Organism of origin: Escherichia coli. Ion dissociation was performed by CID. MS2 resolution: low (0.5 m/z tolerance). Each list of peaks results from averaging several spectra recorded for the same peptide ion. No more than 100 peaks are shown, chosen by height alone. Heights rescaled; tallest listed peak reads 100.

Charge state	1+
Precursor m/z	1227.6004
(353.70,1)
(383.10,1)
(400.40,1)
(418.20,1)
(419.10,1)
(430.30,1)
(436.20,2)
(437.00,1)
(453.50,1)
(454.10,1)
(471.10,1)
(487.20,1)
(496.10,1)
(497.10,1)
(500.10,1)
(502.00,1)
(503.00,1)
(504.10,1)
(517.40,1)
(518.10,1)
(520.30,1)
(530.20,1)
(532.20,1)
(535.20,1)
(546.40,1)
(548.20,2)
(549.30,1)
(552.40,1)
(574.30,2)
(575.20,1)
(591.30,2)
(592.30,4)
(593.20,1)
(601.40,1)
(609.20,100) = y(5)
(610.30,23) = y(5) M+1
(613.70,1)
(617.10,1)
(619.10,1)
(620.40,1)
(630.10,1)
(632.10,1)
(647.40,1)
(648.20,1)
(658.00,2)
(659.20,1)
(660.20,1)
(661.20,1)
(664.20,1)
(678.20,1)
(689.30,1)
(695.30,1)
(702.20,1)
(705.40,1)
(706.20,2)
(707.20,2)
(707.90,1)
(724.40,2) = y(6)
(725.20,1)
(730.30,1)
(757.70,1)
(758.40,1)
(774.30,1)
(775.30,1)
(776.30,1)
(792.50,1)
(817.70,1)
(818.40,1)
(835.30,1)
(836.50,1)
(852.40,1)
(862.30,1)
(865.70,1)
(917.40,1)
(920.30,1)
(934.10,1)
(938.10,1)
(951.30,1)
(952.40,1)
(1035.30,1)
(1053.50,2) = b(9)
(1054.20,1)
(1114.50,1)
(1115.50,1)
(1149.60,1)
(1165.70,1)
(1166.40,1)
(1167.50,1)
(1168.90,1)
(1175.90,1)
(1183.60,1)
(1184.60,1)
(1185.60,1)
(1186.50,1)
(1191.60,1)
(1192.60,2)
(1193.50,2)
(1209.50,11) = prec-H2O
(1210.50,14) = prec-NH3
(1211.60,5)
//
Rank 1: LYVQDGVYDR - high
Explained intensity: 66%
Backbone bonds with an ion: 3 of 9
Protein: Succinate-semialdehyde dehydrogenase [NADP(+)] GabD (gabD, P25526)
Location: 295-304
Species: Escherichia coli